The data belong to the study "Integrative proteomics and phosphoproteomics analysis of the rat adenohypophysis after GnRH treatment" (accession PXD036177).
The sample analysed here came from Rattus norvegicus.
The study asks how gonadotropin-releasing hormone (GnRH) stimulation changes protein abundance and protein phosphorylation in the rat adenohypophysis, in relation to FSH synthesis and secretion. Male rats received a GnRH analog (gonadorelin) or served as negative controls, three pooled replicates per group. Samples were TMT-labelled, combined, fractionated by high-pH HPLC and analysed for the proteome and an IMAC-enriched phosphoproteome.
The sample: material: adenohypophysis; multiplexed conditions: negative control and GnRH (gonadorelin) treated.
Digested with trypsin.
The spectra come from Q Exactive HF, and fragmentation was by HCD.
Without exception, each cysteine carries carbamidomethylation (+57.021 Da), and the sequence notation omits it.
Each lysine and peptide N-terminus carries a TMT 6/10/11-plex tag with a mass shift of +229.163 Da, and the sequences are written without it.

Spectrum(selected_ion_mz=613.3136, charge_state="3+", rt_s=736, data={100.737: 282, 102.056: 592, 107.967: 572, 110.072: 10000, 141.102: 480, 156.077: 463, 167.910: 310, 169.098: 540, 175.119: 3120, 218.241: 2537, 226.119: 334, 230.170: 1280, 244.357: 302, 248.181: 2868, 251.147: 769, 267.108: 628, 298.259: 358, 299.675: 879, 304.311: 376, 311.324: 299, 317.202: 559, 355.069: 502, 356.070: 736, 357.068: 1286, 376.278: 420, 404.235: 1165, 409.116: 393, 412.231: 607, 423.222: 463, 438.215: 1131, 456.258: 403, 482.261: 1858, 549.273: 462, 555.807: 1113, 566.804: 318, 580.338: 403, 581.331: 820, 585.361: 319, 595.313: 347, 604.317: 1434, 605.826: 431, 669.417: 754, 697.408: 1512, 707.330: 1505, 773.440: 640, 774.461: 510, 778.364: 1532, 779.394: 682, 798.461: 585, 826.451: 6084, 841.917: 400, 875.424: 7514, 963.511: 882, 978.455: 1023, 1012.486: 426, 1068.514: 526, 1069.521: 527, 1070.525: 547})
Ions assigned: 175.119: y1, 707.330: y7, 778.364: y8, 875.424: y9, 438.215: y9++, 1012.486: y10, 317.202: b1, 404.235: b2, 697.408: b5, 826.451: b6, 963.511: b7, 482.261: b7++, 669.417: a5, 798.461: a6, 141.102: internal PA-CO, 169.098: internal PA, 226.119: internal PAG, 267.108: internal EH, 423.222: internal PPVE, 102.056: immonium E, 110.072: immonium H, 230.170: whole tag
Top candidate: SSPPVEHPAGTSTADR
Probability: 0.99
Mods: only the fixed ones
Elemental formula: C74[13C]4H125N22[15N]O28
Mass error: +1.1 ppm
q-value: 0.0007
Taxon: Rattus norvegicus
Neutral mass: 1836.919 Da
Order taken from the database: P3-V5, G10-D15